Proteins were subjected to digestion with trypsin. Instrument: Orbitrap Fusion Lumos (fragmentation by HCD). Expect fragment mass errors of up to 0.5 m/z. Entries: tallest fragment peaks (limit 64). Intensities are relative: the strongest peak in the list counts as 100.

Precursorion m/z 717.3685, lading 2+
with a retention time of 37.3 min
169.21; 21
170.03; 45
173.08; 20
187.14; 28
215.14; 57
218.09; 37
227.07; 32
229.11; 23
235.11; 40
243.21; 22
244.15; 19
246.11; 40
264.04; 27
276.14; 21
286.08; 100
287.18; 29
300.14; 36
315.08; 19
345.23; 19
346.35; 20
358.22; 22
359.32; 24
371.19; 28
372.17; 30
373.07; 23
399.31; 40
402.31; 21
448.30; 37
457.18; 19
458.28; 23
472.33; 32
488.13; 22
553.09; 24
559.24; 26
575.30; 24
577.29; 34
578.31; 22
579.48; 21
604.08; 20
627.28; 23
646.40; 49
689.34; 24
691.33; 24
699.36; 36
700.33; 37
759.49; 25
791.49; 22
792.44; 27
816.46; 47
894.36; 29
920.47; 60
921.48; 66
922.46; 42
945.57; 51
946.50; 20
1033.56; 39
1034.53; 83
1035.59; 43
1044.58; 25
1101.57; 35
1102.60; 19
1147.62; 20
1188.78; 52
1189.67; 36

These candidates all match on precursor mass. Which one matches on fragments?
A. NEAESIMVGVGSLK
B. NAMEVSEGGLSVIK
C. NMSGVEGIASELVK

Selected: C, NMSGVEGIASELVK. Count of matched b and y ions: 2 for A, 2 for B and 11 for C.

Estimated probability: 99%
Interpreted peaks: 359.32 y(3)+, 488.13 y(4)+, 575.30 y(5)+, 646.40 y(6)+, 759.49 y(7)+, 816.46 y(8)+, 945.57 y(9)+, 1044.58 y(10)+, 1101.57 y(11)+, 1188.78 y(12)+, 229.11 b(2)-NH3+, 315.08 b(3)-H2O+, 372.17 b(4)-H2O+, 218.09 a(2)+, 246.11 b(2)+ or y(2)+, 1102.60 y(11)+ isotope, 1189.67 y(12)+ isotope